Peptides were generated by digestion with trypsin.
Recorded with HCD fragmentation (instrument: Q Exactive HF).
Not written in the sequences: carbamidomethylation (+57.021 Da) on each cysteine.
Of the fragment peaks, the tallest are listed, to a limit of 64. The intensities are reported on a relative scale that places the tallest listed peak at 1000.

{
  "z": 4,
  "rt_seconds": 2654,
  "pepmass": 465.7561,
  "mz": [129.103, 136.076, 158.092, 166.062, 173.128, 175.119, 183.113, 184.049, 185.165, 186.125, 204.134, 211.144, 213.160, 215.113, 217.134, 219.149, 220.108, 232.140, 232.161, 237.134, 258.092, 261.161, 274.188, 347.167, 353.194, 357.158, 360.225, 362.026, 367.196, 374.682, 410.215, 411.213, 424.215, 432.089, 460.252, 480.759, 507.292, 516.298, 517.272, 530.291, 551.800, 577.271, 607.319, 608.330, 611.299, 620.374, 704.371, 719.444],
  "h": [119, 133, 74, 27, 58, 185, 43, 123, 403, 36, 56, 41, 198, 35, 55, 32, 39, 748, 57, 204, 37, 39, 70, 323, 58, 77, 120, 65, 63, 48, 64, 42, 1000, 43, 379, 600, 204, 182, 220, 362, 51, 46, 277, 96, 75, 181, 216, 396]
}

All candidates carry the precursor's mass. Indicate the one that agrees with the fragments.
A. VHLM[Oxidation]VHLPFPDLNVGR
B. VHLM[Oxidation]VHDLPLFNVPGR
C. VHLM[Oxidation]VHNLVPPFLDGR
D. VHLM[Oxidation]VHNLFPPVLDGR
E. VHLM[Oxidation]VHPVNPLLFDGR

It's C: VHLM[Oxidation]VHNLVPPFLDGR. Per candidate, the matched b and y ions number 4 for A, 4 for B, 12 for C, 9 for D and 6 for E.

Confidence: confident
Peaks accounted for:
m/z 175.119: y1 +R
m/z 232.140: y2 +G
m/z 347.167: y3 +D
m/z 460.252: y4 +L
m/z 607.319: y5 +F
m/z 704.371: y6 +P
m/z 507.292: y9++ +LVP
m/z 237.134: b2 +VH
m/z 367.196: b6++
m/z 424.215: b7++ +N
m/z 480.759: b8++ +L
m/z 530.291: b9++ +V
m/z 158.092: y1-NH3
m/z 215.113: y2-NH3
m/z 185.165: internal LV-CO
m/z 213.160: internal LV
m/z 261.161: internal FL